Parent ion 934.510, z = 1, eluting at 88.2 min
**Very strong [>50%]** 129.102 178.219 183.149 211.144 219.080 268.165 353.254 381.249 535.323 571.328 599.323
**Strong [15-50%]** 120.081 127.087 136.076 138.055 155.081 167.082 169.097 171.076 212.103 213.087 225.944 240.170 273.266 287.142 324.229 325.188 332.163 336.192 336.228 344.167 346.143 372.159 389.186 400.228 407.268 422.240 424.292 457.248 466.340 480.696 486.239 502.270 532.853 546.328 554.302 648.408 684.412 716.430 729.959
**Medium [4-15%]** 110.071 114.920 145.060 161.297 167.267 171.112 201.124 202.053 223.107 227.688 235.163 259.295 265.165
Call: AM[+15.9949]IGPIIGF (confidence 99%)
Calculated monoisotopic mass: 933.4994 Da | Backbone bonds with an ion: 6 of 8 | Taxon: Homo sapiens | Precursor neutral mass: 933.503 Da
Fragment matches:
y2 223.107
y3 336.192
y5 546.328
y7 716.430
b2 219.080
b3 332.163
b4 389.186
b5 486.239
b6 599.323
b2-CH4SO 155.081
b3-CH4SO 268.165
b4-CH4SO 325.188
b5-CH4SO 422.240
b6-CH4SO 535.323
b7-CH4SO 648.408
a6 571.328
immonium F 120.081

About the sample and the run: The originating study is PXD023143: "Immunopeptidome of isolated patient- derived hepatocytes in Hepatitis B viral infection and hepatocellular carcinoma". Organism(s): Homo sapiens. Sample conditions: extract: HLA-I bound peptides (immunoprecipitation). Note that the peptides were measured with no protease digestion. Fragmentation: HCD; instrument: Orbitrap Fusion Lumos.